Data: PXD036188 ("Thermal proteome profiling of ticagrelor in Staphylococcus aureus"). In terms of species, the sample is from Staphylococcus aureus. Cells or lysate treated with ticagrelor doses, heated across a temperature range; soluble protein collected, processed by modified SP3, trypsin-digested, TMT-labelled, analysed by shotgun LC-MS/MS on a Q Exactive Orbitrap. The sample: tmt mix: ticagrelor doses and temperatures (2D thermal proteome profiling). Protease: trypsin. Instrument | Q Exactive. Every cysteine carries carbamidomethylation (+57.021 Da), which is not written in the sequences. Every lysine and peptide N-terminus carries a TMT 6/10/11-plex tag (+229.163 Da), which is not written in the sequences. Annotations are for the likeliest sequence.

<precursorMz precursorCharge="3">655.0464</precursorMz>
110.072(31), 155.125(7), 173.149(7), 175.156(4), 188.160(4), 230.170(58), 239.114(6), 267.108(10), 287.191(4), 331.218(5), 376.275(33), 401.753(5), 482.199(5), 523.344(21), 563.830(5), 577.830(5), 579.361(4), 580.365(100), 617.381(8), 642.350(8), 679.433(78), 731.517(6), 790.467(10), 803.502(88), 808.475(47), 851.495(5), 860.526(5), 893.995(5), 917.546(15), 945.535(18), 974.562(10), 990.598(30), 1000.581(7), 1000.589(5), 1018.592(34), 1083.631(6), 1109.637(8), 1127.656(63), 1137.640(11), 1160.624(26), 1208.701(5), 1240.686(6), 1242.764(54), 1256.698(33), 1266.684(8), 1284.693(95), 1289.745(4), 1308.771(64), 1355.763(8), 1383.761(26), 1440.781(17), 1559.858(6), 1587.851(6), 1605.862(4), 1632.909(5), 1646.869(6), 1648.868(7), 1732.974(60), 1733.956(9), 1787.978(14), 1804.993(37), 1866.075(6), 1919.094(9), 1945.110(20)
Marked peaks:
mz,ion
376.28,y1
523.34,y2
580.37,y3
679.43,y4
808.48,y5
945.54,y6
1160.62,y9
1632.91,y11
331.22,b1
803.50,b3
860.53,b4
917.55,b5
1018.59,b6
1284.69,b8
1383.76,b9
1440.78,b10
1587.85,b11
790.47,y5-18
1000.58,b6-18
1137.64,b7-18
1266.68,b8-18
990.60,a6
1256.70,a8
1355.76,a9
1559.86,a11
239.11,int(TH)
267.11,int(HE)
110.07,imm H
230.17,whole tag
Suggested sequence: TKDGGTHEVGFK
Certainty: 0.99
Formula: C79[13C]12H146N19[15N]3O25 | Intensity explained: 63% | Backbone bonds with an ion: 10 of 11 | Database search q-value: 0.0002 | Precursor neutral mass: 1962.117 Da